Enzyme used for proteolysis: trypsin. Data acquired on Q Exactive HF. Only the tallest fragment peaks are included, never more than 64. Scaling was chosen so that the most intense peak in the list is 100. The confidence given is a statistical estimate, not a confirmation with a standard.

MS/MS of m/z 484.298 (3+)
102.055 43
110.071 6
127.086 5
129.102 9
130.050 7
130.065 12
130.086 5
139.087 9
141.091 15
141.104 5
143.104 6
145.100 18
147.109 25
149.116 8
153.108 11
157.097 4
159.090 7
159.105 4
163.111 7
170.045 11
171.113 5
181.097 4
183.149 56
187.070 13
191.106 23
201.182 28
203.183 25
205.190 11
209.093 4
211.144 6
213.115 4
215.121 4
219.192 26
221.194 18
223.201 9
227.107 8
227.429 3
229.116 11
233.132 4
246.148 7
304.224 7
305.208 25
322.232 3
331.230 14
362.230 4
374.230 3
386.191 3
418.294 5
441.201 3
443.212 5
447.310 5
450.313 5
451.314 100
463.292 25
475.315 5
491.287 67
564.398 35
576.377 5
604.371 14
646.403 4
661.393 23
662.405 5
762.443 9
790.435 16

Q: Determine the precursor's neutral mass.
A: (m/z − 1.00728) × 3 = 1449.872 Da.

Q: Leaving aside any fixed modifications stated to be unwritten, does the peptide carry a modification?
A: Yes, an iTRAQ 8-plex tag on the N-terminus and an iTRAQ 8-plex tag on K7.

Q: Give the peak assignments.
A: 102.055 Imm-E, 159.090 Imm-W, 305.208 cleaved tag, 331.230 y3++, 451.314 y1, 463.292 a1, 491.287 b1, 564.398 y2, 576.377 a2, 604.371 b2, 661.393 b3, 762.443 a4, 790.435 b4

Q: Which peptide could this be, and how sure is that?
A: (+304.21)-WLGEPIK(+304.21)
Assignment confidence: 98%

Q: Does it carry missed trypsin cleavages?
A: Count: 0.

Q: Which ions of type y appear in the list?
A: y1, y2 and y3.